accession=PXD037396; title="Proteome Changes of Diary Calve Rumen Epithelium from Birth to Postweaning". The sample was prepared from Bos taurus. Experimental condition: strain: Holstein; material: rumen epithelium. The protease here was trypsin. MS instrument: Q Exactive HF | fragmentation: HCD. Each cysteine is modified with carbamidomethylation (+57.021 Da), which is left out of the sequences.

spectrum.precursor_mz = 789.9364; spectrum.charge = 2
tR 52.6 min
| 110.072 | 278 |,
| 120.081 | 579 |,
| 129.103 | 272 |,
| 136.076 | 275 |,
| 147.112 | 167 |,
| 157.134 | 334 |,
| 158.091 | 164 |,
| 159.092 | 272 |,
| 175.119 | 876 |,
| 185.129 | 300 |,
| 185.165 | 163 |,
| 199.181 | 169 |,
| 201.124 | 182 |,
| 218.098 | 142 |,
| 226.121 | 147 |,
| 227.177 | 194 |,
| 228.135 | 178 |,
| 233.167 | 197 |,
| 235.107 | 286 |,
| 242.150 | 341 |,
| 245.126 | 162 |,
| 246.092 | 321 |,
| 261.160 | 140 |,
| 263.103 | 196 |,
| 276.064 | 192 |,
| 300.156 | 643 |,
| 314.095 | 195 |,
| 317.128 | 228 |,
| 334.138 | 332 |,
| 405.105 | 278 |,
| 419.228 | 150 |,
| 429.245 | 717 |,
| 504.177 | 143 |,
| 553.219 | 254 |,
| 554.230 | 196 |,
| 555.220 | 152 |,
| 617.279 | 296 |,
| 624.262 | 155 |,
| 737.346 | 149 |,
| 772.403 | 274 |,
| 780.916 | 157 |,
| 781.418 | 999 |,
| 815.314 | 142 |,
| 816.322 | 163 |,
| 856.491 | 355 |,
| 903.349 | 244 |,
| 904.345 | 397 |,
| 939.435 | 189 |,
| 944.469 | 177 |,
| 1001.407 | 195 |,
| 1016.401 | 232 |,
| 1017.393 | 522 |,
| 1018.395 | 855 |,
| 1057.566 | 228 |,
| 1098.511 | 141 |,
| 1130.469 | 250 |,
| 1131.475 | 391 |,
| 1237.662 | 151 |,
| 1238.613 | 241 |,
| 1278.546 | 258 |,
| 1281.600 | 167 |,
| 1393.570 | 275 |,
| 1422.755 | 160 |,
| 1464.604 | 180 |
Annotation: 781.418 -> precursor-NH3^2 | 175.119 -> y1 | 120.081 -> immonium F | 1057.566 -> b9 | 944.469 -> b8 | 158.091 -> y1-NH3 | 245.126 -> y2-NH3 | 1422.755 -> y12 | 780.916 -> precursor-H2O^2 | 1237.662 -> y10
Proposed peptide: RGQPFQMVLFLSR
Conf.: 60%
Runners-up: none found